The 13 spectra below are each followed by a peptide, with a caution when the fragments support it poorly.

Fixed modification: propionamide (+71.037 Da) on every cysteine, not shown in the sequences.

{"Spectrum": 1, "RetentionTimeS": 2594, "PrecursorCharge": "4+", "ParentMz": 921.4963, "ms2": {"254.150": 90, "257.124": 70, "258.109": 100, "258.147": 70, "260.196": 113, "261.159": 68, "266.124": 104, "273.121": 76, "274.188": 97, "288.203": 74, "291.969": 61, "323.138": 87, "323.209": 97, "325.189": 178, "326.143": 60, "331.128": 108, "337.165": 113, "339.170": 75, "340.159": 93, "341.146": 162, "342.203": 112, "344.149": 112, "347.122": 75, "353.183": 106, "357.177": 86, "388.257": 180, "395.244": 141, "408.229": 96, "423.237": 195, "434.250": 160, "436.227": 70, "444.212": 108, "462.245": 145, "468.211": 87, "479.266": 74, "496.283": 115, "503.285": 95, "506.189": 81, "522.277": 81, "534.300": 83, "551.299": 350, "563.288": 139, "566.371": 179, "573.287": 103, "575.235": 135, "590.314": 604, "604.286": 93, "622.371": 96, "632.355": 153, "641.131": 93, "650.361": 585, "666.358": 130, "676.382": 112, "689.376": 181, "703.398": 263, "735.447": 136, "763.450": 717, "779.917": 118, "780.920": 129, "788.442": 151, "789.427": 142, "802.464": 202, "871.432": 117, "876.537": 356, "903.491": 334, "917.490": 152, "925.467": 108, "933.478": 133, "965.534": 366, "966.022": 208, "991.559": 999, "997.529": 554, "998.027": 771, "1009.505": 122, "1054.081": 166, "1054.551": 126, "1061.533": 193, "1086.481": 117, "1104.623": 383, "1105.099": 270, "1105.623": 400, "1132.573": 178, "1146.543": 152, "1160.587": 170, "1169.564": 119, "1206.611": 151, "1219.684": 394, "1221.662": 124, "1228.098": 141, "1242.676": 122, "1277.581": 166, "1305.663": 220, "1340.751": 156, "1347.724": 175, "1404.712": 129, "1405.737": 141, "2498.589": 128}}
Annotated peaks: 260.20 y2 +IK, 388.26 y3 +Q, 503.29 y4 +D, 590.31 y5 +S, 703.40 y6 +I, 802.46 y7 +V, 1206.61 y10 +EQM[+15.9949], 1305.66 y11 +V, 997.53 y18++, 1054.08 y19++ +L, 423.24 b4, 551.30 b6 +GA, 650.36 b7 +V, 763.45 b8 +L, 876.54 b9 +L, 991.56 b10 +D, 496.28 b10++, 1104.62 b11 +L, 1219.68 b12 +D, 1347.72 b13 +Q, 573.29 y5-NH3, 1340.75 y12-CH4SO, 462.25 b5-H2O, 632.36 b7-H2O, 779.92 b15-H2O++, 395.24 a4, 622.37 a7, 254.15 int PGV, 257.12 int QQ, 258.11 int EQ, 266.12 int HQ, 325.19 int PGVA, 331.13 int SDQ, 337.17 int AHQ, 342.20 int LLD, 344.15 int DLD, 357.18 int LDQ, 444.21 int ISDQ, 998.03 y18++ isotope, 1105.62 b11 isotope
Best candidate: TLAHGAVLLDLDQQTLPGVAHQVVEQM[+15.9949]VISDQIK [very strong]
Bond coverage: 19 of 33; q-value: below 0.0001; Source protein: Anion exchange protein 2 (SLC4A2, P04920)

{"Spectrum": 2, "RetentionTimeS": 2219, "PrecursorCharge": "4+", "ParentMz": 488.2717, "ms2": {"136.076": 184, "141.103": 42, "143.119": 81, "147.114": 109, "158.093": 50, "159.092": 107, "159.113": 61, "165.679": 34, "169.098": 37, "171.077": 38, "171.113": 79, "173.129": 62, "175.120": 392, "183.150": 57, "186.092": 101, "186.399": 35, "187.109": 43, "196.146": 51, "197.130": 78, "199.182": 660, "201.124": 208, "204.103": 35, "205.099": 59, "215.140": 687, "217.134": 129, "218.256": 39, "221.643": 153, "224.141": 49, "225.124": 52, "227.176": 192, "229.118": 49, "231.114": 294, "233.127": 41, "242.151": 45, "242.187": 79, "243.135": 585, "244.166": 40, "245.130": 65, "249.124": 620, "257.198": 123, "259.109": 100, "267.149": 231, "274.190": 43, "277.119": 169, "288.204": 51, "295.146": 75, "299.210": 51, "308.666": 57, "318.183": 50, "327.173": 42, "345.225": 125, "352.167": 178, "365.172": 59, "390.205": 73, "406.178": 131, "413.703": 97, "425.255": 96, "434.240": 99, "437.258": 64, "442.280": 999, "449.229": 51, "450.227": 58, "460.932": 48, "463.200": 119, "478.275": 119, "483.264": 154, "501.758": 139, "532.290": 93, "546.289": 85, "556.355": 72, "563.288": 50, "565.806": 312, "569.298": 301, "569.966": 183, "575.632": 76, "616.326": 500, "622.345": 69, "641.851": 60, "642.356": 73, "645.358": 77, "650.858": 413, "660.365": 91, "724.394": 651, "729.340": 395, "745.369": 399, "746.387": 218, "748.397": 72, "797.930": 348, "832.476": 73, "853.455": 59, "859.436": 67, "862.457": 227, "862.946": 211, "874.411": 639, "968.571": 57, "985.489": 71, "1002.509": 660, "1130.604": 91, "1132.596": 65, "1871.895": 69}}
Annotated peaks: 175.12 y1 +R, 274.19 y2 +V, 345.23 y3 +A, 442.28 y4 +P, 221.64 y4++, 616.33 y5 +C, 308.67 y5++, 745.37 y6 +E, 874.41 y7 +E, 1002.51 y8 +K, 501.76 y8++, 1130.60 y9 +K, 565.81 y9++, 622.35 y10++ +L, 650.86 y11++ +G, 434.24 y11+++, 724.39 y12++ +F, 483.26 y12+++, 797.93 y13++ +F, 532.29 y13+++, 862.46 y14++ +E, 227.18 b2 +IL, 158.09 y1-NH3, 425.26 y4-NH3, 985.49 y8-NH3, 641.85 y11-H2O++, 746.39 b12-NH3++, 199.18 a2, 141.10 int PA-CO, 143.12 int GL-CO, 169.10 int PA, 171.11 int GL, 205.10 int FG, 215.14 int LE-CO, 225.12 int LE-H2O, 242.19 int LK, 243.14 int LE, 249.12 int EF-CO, 257.20 int KK, 259.11 int EF-H2O, 267.15 int FF-CO, 277.12 int EF, 295.15 int FF, 299.21 int GLK, 318.18 int FGL, 352.17 int FFG, 390.21 int LEF, 642.36 y11-H2O++ isotope
Best candidate: ILEFFGLKKEECPAVR [very strong]
Bond coverage: 14 of 15; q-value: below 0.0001; Source protein: Protein disulfide-isomerase (P4HB, P07237)

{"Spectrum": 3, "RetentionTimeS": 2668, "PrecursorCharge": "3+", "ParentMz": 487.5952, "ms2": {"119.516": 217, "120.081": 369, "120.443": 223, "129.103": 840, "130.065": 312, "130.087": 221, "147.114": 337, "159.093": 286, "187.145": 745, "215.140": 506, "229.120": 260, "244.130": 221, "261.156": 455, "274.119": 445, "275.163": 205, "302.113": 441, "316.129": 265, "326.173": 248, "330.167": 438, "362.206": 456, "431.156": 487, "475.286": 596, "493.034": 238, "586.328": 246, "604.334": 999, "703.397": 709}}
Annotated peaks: 147.11 y1 +K, 261.16 y2 +N, 362.21 y3 +T, 475.29 y4 +L, 604.33 y5 +E, 703.40 y6 +V, 215.14 b2 +TL, 330.17 b3 +D, 129.10 y1-H2O, 130.09 y1-NH3, 244.13 y2-NH3, 586.33 y5-H2O, 187.15 a2, 229.12 int LD, 274.12 int DW-CO, 302.11 int DW, 316.13 int WE, 431.16 int DWE, 159.09 imm. W
Best candidate: TLDWEIVELTNK [very strong]
Bond coverage: 8 of 11; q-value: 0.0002; Source protein: Tight junction-associated protein 1 (TJAP1, Q5JTD0)

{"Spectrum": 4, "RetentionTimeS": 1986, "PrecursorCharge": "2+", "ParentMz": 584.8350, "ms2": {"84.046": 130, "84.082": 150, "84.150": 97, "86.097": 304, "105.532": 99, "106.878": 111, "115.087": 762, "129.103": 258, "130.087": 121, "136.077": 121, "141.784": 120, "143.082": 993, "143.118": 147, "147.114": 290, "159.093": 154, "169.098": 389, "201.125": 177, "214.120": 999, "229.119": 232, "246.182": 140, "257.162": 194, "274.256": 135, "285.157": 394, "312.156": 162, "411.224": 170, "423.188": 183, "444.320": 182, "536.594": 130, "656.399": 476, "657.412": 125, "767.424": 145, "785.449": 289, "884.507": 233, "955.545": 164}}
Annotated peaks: 147.11 y1 +K, 246.18 y2 +V, 444.32 y4 +VV, 656.40 y6 +PD, 785.45 y7 +E, 884.51 y8 +V, 955.55 y9 +A, 143.08 b2 +AA, 214.12 b3 +A, 285.16 b4 +A, 129.10 y1-H2O, 130.09 y1-NH3, 767.42 y7-H2O, 115.09 a2, 257.16 a4, 201.13 int VE-CO, 229.12 int VE, 312.16 int PDV, 411.22 int PDVV, 84.05 imm. E-H2O, 84.08 imm. K-NH3
Best candidate: AAAAVEPDVVVK [very strong]
Bond coverage: 8 of 11; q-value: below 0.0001; Source protein: Selenoprotein S (SELENOS, Q9BQE4)

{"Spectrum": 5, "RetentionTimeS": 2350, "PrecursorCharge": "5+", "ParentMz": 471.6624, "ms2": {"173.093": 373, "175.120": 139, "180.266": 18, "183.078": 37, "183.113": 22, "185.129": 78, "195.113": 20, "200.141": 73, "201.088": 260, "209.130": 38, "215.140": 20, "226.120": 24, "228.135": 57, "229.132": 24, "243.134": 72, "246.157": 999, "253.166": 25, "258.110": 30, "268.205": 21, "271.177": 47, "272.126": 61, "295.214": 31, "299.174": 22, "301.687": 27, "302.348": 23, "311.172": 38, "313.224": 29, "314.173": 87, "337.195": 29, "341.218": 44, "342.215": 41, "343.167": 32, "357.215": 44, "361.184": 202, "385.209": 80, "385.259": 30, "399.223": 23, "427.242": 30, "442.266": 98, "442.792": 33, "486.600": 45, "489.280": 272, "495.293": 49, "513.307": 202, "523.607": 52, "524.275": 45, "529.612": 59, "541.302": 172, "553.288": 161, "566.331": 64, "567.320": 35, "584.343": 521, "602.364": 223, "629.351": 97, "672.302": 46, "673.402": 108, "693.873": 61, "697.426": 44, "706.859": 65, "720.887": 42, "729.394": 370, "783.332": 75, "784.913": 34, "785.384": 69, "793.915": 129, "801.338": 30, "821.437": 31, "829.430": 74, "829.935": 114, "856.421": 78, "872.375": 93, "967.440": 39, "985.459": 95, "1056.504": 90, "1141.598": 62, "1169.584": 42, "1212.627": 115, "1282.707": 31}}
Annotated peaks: 175.12 y1 +R, 246.16 y2 +A, 185.13 b2 +AL, 313.22 b3 +K, 442.27 b4 +E, 513.31 b5 +A, 314.17 b6++ +N, 229.13 y2-NH3, 295.21 b3-H2O, 495.29 b5-H2O, 829.43 b8-H2O
Best candidate: ALKEANGYVLFGKPM[+15.9949]VVQFAR [strong]
Bond coverage: 7 of 20; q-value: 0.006; Source protein: RNA-binding region-containing protein 3 (RNPC3, Q96LT9)

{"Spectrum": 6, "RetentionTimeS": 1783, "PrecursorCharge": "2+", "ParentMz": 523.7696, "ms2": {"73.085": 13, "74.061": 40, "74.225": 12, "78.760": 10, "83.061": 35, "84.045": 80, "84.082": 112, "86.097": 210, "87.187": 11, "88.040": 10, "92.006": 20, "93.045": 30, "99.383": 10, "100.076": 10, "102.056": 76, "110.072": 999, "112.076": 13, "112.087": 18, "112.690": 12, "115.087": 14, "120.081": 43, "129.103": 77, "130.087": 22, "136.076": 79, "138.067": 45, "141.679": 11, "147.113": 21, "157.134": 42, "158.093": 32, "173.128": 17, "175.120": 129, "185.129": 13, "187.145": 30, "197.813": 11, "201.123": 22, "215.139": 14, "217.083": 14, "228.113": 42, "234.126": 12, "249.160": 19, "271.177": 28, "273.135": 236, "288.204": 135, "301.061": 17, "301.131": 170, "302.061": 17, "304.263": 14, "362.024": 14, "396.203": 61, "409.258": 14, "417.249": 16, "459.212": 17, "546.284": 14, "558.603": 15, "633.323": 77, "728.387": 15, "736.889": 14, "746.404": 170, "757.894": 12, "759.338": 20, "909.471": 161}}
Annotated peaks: 175.12 y1 +R, 288.20 y2 +L, 417.25 y3 +E, 633.32 y5 +SE, 746.40 y6 +L, 909.47 y7 +Y, 301.13 b2 +HY, 759.34 b6, 158.09 y1-NH3, 271.18 y2-NH3, 396.20 b3-H2O, 273.14 a2, 173.13 int LS-CO, 201.12 int LS, 217.08 int SE, 459.21 int LSEE, 84.05 imm. E-H2O, 86.10 imm. L/I, 102.06 imm. E, 110.07 imm. H, 112.09 imm. R-NH3, 136.08 imm. Y
Best candidate: HYLSEELR [very strong]
Bond coverage: 6 of 7; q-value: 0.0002; Source protein: 7SK snRNA methylphosphate capping enzyme (MEPCE, Q7L2J0)

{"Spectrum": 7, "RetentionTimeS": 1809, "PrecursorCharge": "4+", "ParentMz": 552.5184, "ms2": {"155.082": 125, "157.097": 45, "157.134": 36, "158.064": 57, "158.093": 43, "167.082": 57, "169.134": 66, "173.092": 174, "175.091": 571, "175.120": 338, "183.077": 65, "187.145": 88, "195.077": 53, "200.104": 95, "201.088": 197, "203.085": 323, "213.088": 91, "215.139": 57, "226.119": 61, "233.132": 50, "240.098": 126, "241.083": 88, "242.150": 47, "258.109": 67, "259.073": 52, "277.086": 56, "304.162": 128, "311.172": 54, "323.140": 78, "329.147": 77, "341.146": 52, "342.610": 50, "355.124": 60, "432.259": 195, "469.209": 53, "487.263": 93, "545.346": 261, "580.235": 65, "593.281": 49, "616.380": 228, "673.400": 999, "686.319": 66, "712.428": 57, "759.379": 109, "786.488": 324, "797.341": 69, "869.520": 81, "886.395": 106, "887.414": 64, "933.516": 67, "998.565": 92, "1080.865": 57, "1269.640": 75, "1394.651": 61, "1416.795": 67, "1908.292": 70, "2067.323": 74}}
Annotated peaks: 175.12 y1 +R, 304.16 y2 +E, 432.26 y3 +K, 545.35 y4 +L, 616.38 y5 +A, 673.40 y6 +G, 786.49 y7 +I, 933.52 y8 +M[+15.9949], 203.09 b2 +MA, 158.09 y1-NH3, 869.52 y8-CH4SO, 998.57 y9-CH4SO, 175.09 a2, 173.09 int AE-CO, 183.08 int AE-H2O, 200.10 int AQ, 201.09 int AE, 240.10 int EQ-H2O, 242.15 int IGA, 258.11 int EQ, 277.09 int EM[+15.9949], 329.15 int AEQ
Best candidate: MAEQDNKEAQEM[+15.9949]IGALKER [very strong]
Bond coverage: 9 of 18; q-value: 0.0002; Source protein: Cytospin-A (SPECC1L, Q69YQ0)

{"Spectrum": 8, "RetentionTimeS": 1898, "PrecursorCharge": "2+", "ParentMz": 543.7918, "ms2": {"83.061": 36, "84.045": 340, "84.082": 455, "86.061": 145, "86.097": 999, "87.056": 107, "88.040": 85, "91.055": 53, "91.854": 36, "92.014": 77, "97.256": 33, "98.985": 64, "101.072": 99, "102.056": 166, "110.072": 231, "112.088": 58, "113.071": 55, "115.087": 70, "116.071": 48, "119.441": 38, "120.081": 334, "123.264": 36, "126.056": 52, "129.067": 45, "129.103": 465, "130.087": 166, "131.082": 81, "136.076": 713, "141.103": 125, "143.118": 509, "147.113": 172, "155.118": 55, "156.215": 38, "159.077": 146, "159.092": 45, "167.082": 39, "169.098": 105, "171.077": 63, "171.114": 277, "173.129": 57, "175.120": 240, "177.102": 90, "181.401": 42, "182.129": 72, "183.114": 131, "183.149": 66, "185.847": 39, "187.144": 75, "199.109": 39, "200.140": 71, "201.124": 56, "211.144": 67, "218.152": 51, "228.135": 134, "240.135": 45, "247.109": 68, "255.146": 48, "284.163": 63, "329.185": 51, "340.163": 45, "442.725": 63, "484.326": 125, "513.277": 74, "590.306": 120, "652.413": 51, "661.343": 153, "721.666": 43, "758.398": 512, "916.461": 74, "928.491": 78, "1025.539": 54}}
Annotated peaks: 175.12 y1 +R, 590.31 y6, 661.34 y7 +A, 758.40 y8 +P, 916.46 y10 +GT, 171.11 b2 +AV, 228.14 b3 +G, 329.19 b4 +T, 255.15 y2-NH3, 143.12 a2, 200.14 a3, 340.16 int PAGGG, 112.09 imm. R-NH3, 120.08 imm. F
Best candidate: AVGTPAGGGFPR [very strong]
Bond coverage: 6 of 11; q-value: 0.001; Source protein: mRNA decay activator protein ZFP36L1 (ZFP36L1, Q07352)

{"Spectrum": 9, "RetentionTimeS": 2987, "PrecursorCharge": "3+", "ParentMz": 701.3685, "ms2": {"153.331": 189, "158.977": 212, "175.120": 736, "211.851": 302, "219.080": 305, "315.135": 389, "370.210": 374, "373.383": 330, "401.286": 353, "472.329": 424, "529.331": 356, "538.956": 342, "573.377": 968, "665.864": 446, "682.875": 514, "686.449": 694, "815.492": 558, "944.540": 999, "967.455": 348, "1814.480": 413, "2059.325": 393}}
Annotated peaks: 175.12 y1 +R, 401.29 y3 +LL, 472.33 y4 +A, 573.38 y5 +T, 686.45 y6 +L, 815.49 y7 +E, 944.54 y8 +E, 370.21 b4, 219.08 int SM
Best candidate: LAGQLESMNDVEELTALLR [strong]
Bond coverage: 8 of 18; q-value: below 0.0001; Source protein: Smoothelin (SMTN, P53814)

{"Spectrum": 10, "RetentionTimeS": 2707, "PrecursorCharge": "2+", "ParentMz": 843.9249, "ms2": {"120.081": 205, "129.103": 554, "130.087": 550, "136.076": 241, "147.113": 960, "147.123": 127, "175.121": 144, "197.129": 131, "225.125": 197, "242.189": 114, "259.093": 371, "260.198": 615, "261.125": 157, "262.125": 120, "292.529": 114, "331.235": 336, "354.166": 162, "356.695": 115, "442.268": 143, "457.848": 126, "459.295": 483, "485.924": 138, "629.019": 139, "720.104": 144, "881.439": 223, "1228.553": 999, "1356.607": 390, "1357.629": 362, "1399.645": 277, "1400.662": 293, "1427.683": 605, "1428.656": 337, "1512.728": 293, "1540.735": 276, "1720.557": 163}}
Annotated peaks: 147.11 y1 +K, 260.20 y2 +L, 331.24 y3 +A, 459.30 y4 +Q, 225.13 b2 +[-17.0265]-QL, 354.17 b3 +E, 881.44 b7, 1228.55 b10 +TMD, 1356.61 b11 +Q, 1540.74 b13 +AL, 129.10 y1-H2O, 130.09 y1-NH3, 242.19 y2-H2O, 442.27 y4-NH3, 197.13 a2, 259.09 int EE
Best candidate: [-17.0265]-QLEEELRTMDQALK [very strong]
Bond coverage: 7 of 13; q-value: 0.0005

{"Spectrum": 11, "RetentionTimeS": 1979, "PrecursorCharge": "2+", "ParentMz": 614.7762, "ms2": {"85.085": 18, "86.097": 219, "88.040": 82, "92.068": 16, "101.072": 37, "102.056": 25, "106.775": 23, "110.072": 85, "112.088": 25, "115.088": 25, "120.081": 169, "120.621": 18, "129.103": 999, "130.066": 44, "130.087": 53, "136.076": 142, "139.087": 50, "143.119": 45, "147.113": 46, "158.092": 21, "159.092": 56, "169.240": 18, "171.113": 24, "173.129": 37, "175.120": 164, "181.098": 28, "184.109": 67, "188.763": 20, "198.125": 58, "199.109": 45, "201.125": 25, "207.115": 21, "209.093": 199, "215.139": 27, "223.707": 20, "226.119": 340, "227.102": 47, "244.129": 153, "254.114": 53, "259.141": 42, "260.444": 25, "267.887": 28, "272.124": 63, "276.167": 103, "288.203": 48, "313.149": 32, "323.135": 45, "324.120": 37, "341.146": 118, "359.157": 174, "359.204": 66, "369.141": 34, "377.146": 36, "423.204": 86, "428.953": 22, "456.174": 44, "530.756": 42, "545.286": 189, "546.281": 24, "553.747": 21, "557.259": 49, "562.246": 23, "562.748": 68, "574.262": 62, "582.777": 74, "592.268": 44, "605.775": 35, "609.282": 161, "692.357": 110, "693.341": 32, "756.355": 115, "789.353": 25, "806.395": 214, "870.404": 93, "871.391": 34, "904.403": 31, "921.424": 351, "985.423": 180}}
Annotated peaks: 175.12 y1 +R, 276.17 y2 +T, 423.20 y3 +M[+15.9949], 609.28 y4 +W, 756.36 y5 +F, 870.40 y6 +N, 985.42 y7 +D, 557.26 y8++ +K, 244.13 b2 +DK, 359.16 b3 +D, 158.09 y1-NH3, 259.14 y2-NH3, 359.20 y3-CH4SO, 545.29 y4-CH4SO, 692.36 y5-CH4SO, 806.40 y6-CH4SO, 921.42 y7-CH4SO, 226.12 b2-H2O, 227.10 b2-NH3, 341.15 b3-H2O, 456.17 b4-NH3, 88.04 a1, 582.78 p-CH4SO++, 605.78 p-H2O++, 377.15 int DNF, 112.09 imm. R-NH3, 120.08 imm. F, 159.09 imm. W
Best candidate: DKDNFWM[+15.9949]TR [very strong]
Bond coverage: 8 of 8; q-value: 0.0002; Source protein: Actin-related protein 2 (ACTR2, P61160)

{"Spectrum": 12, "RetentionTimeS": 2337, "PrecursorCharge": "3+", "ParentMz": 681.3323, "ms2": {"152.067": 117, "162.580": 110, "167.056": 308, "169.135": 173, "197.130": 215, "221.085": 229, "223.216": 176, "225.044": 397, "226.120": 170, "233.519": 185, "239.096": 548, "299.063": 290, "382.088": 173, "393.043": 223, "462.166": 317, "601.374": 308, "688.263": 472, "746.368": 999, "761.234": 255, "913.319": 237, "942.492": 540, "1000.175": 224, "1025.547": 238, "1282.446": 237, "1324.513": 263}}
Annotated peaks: 746.37 y7, 942.49 y9 +PV, 462.17 b5, 688.26 b7 +PE
Best candidate: M[+15.9949]GGEAPELALDPVPQDASTK [weak]

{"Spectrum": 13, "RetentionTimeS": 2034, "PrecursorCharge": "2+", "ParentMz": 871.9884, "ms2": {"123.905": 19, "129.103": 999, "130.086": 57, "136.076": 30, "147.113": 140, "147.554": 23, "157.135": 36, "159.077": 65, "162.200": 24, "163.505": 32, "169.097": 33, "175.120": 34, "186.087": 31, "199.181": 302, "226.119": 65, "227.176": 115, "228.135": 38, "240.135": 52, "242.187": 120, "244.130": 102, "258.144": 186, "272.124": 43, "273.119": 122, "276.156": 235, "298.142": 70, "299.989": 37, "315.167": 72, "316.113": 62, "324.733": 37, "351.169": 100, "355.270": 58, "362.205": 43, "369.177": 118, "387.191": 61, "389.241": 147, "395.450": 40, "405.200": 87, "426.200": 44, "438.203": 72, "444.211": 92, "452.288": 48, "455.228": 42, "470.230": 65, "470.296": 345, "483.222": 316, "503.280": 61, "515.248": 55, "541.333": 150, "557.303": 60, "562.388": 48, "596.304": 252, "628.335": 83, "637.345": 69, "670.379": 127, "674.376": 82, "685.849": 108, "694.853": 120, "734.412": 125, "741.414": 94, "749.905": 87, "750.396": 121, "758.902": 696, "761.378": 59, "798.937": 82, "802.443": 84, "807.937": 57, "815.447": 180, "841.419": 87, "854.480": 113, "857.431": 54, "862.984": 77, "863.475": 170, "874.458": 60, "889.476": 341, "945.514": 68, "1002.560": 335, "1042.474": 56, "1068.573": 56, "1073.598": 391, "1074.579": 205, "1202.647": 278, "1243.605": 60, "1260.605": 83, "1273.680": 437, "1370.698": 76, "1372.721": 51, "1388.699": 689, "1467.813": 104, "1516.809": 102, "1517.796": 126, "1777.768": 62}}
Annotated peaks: 147.11 y1 +K, 276.16 y2 +E, 405.20 y3 +E, 802.44 y6 +QRL, 889.48 y7 +S, 1002.56 y8 +L, 1073.60 y9 +A, 1202.65 y10 +E, 1273.68 y11 +A, 637.35 y11++, 1388.70 y12 +D, 694.85 y12++, 1516.81 y13 +K, 758.90 y13++, 815.45 y14++ +L, 227.18 b2 +LL, 355.27 b3 +K, 470.30 b4 +D, 541.33 b5 +A, 670.38 b6 +E, 741.41 b7 +A, 1467.81 b13, 734.41 b13++, 798.94 b14++ +E, 129.10 y1-H2O, 130.09 y1-NH3, 258.14 y2-H2O, 387.19 y3-H2O, 628.34 y11-H2O++, 1370.70 y12-H2O, 685.85 y12-H2O++, 749.91 y13-H2O++, 750.40 y13-NH3++, 452.29 b4-H2O, 362.21 b7-H2O++, 199.18 a2, 862.98 p-H2O++, 863.48 p-NH3++, 242.19 int LK, 244.13 int KD, 272.12 int AEA, 315.17 int KDA, 316.11 int DAE, 444.21 int KDAE
Best candidate: LLKDAEALSQRLEEK [very strong]
Bond coverage: 12 of 14; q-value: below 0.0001; Source protein: Myosin-10 (MYH10, P35580)

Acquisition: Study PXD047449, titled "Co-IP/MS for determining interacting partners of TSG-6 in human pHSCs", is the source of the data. The sample was prepared from Homo sapiens. Conditions of this sample: material: primary hepatic stellate cells; treatment: recombinant His-tagged TSG-6; time: 2 h; extract: anti-His tag co-immunoprecipitation. Digest: trypsin. Fragment spectra were generated by HCD and measured on Orbitrap Fusion.